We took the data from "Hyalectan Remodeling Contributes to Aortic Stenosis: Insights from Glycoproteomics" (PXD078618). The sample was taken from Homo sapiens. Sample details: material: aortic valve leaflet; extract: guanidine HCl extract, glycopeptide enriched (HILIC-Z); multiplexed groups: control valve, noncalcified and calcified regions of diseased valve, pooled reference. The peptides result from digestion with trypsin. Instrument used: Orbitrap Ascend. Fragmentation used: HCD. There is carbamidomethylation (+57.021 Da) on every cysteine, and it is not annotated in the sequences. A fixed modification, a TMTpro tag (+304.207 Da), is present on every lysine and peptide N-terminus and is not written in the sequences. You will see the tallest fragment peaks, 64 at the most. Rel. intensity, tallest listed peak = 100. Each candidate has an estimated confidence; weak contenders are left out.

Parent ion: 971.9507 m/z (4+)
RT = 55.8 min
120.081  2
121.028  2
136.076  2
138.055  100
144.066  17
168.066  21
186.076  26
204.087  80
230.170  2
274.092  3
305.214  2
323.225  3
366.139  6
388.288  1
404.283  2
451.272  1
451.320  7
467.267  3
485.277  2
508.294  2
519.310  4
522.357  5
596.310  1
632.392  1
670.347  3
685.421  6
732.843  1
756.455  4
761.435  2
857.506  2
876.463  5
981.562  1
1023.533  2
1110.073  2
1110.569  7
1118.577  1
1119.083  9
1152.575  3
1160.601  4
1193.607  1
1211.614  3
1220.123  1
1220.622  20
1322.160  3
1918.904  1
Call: VDLEDFENNTAYAK plus an N-glycan near 1648 Da; its composition is open
How sure: 90%
Fragment annotation:
120.081  2 "F immonium"
121.028  2 "?"
136.076  2 "Y immonium"
138.055  100 "HexNAc fragment oxonium"
144.066  17 "HexNAc fragment oxonium"
168.066  21 "HexNAc-2H2O oxonium"
186.076  26 "HexNAc-H2O oxonium"
204.087  80 "HexNAc oxonium"
230.170  2 "?"
274.092  3 "?"
305.214  2 "tag ion"
323.225  3 "?"
366.139  6 "HexHexNAc oxonium"
388.288  1 "?"
404.283  2 "b1"
451.272  1 "?"
451.320  7 "y1"
467.267  3 "?"
485.277  2 "?"
508.294  2 "?"
519.310  4 "b2"
522.357  5 "y2"
596.310  1 "?"
632.392  1 "b3"
670.347  3 "?"
685.421  6 "y3"
732.843  1 "?"
756.455  4 "y4"
761.435  2 "b4"
857.506  2 "y5"
876.463  5 "b5"
981.562  1 "?"
1023.533  2 "b6"
1110.073  2 "?"
1110.569  7 "?"
1118.577  1 "?"
1119.083  9 "Y0^2+"
1152.575  3 "b7"
1160.601  4 "?"
1193.607  1 "?"
1211.614  3 "?"
1220.123  1 "?"
1220.622  20 "Y1^2+"
1322.160  3 "Y2^2+"
1918.904  1 "?"